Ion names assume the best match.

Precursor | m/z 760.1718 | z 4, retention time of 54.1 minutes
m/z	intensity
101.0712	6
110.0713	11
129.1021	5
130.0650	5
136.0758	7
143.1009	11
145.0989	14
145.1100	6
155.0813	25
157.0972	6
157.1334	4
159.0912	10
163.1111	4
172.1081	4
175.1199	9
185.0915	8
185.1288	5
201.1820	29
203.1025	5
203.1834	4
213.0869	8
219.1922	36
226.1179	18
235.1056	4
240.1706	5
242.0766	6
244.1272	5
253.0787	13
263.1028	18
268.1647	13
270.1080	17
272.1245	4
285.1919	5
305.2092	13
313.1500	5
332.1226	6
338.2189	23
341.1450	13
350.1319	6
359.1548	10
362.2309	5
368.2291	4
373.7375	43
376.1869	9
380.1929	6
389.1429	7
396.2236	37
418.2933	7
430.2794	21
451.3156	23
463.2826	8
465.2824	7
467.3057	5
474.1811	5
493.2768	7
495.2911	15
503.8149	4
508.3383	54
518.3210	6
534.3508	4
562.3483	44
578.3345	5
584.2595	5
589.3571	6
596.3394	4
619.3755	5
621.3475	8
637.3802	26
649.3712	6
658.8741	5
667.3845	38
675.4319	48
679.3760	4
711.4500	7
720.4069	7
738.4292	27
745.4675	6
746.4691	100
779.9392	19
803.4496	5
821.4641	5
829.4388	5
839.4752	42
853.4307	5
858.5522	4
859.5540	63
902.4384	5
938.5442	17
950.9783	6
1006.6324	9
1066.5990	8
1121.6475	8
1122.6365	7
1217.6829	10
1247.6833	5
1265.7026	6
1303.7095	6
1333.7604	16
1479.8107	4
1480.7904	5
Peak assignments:
y1: 451.3156
y2: 508.3383
y3: 637.3802
y4: 738.4292
y5: 839.4752
y6: 938.5442
y7: 1066.5990
y10: 1333.7604
y10^2+: 667.3845
y13^2+: 779.9392
b1: 362.2309
b2: 463.2826
b3: 562.3483
b4: 675.4319
b5: 746.4691
b6: 859.5540
b8: 1121.6475
b10: 1265.7026
y3-H2O: 619.3755
y5-H2O: 821.4641
y10-NH3^2+: 658.8741
b10-H2O: 1247.6833
a3: 534.3508
internal GV-CO: 129.1021
internal PG: 155.0813
internal GV: 157.0972
internal IA-CO: 157.1334
internal DP-CO: 185.0915
internal IA: 185.1288
internal TT: 203.1025
internal DP: 213.0869
internal PGA: 226.1179
internal FD-CO: 235.1056
internal SGV: 244.1272
internal FD: 263.1028
internal PGL: 268.1647
internal DPG: 270.1080
internal GVD: 272.1245
internal FDS-H2O: 332.1226
internal DPGA: 341.1450
internal FDS: 350.1319
internal DSGV: 359.1548
internal IFD: 376.1869
internal PGAPG: 380.1929
internal PGLQ: 396.2236
internal PGAPGL: 493.2768
internal PGLQV: 495.2911
internal PGLQVT: 596.3394
immonium Q: 101.0712
cleaved tag: 305.2092
Best match: [iTRAQ8plex]-GTVIAIFDSGVDPGAPGLQVTTEGK[iTRAQ8plex] (high)
Mods: an iTRAQ 8-plex tag on the N-terminus and an iTRAQ 8-plex tag on K25; Elemental formula: C121[13C]14H221N33[15N]2O43; Monoisotopic mass: 3036.6593 Da; Precursor error: -0.4 ppm; Bonds covered: 17 of 24; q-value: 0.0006; Protein's organism: Penaeus vannamei; Neutral mass: 3036.658 Da; Stretches of unproven order: F7-D8, S9-G10, V11-D12, P13-A15, P16-L18

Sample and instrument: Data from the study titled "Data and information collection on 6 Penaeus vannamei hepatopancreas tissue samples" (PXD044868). The sample was sourced from Penaeus vannamei. Experimental condition: material: hepatopancreas; treatment: white spot syndrome virus infection; time: 12 h post infection. Proteolysis: trypsin. Instrument for these spectra: Q Exactive HF.